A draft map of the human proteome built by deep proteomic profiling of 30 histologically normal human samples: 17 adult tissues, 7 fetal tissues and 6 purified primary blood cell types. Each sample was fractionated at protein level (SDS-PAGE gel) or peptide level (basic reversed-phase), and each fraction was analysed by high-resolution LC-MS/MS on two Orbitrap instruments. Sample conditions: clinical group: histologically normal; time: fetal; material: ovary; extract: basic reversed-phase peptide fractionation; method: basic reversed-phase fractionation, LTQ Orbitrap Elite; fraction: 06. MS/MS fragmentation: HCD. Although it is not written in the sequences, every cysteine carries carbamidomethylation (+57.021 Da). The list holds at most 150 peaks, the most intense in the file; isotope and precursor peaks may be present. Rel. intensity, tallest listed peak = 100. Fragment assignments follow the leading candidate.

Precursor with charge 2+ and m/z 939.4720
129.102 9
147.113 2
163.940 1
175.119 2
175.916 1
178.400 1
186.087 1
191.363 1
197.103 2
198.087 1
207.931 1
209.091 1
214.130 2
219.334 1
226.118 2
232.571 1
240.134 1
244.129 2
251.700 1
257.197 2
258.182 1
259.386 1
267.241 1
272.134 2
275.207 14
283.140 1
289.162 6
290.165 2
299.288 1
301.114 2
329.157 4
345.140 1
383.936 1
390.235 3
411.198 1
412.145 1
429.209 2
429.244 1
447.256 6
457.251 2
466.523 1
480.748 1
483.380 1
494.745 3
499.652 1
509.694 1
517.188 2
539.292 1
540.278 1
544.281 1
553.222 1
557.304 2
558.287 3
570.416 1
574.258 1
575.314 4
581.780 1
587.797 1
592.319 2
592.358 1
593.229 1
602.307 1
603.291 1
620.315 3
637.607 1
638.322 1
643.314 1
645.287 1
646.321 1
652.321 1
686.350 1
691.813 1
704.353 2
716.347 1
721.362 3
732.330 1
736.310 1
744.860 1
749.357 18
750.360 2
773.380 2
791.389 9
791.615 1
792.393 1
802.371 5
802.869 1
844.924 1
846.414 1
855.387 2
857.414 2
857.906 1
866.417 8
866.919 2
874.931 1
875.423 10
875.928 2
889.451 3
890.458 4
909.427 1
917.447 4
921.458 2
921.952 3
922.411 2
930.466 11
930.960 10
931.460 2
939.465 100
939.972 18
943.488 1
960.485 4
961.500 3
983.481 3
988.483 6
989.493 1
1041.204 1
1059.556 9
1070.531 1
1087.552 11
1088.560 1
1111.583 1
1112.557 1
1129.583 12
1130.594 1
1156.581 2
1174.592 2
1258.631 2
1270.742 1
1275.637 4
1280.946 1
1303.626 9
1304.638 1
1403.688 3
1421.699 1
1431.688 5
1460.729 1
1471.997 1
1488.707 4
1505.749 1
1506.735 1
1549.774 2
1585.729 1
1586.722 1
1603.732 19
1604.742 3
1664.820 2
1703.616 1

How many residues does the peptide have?
The peptide is 17 residues long.

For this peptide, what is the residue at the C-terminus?
K = lysine.

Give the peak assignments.
147.113 [y_1 +K]; 275.207 [y_2 +K]; 390.235 [y_3 +D]; 447.256 [y_4 +G]; 575.314 [y_5 +Q]; 704.353 [y_6 +E]; 791.389 [y_7 +S]; 890.458 [y_8 +V]; 961.500 [y_9 +A]; 1129.583 [y_11 +PA]; 1258.631 [y_12 +E]; 1421.699 [y_13 +Y]; 1549.774 [y_14 +K]; 1664.820 [y_15 +D]; 214.130 [b_2 +GR]; 329.157 [b_3 +D]; 457.251 [b_4 +K]; 620.315 [b_5 +Y]; 749.357 [b_6 +E]; 846.414 [b_7 +P]; 917.447 [b_8 +A]; 988.483 [b_9 +A]; 494.745 [b_9^2]; 1087.552 [b_10 +V]; 544.281 [b_10^2]; 1174.592 [b_11 +S]; 587.797 [b_11^2]; 1303.626 [b_12 +E]; 652.321 [b_12^2]; 1431.688 [b_13 +Q]; 716.347 [b_13^2]; 1488.707 [b_14 +G]; 744.860 [b_14^2]; 1603.732 [b_15 +D]; 802.371 [b_15^2]; 866.417 [b_16^2 +K]; 129.102 [y_1-H2O]; 257.197 [y_2-H2O]; 258.182 [y_2-NH3]; 429.244 [y_4-H2O]; 557.304 [y_5-H2O]; 558.287 [y_5-NH3]; 686.350 [y_6-H2O]; 773.380 [y_7-H2O]; 943.488 [y_9-H2O]; 1111.583 [y_11-H2O]; 1112.557 [y_11-NH3]; 1403.688 [y_13-H2O]; 197.103 [b_2-NH3]; 602.307 [b_5-H2O]; 603.291 [b_5-NH3]; 732.330 [b_6-NH3]; 1070.531 [b_10-NH3]; 1156.581 [b_11-H2O]; 643.314 [b_12-H2O^2]; 1585.729 [b_15-H2O]; 857.414 [b_16-H2O^2]; 592.319 [a_5]; 721.362 [a_6]; 889.451 [a_8]; 960.485 [a_9]; 1059.556 [a_10]; 1275.637 [a_12]; 930.466 [p-H2O^2]; 939.465 [p^2]; 186.087 [int QG]; 240.134 [int PAA]; 244.129 [int DK]; 272.134 [int RD]; 301.114 [int QGD]; 345.140 [int SEQ]; 429.209 [int QGDK]; 750.360 [b_6 iso1]; 792.393 [y_7 iso1]; 802.869 [b_15^2 iso1]; 866.919 [b_16^2 iso1]; 930.960 [p-H2O^2 iso1]; 931.460 [p-H2O^2 iso2]; 939.972 [p^2 iso1]; 989.493 [b_9 iso1]; 1088.560 [b_10 iso1]; 1130.594 [y_11 iso1]; 1304.638 [b_12 iso1]; 1586.722 [b_15-H2O iso1]; 1604.742 [b_15 iso1]

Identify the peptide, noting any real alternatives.
#1 GRDKYEPAAVSEQGDKK: 0.99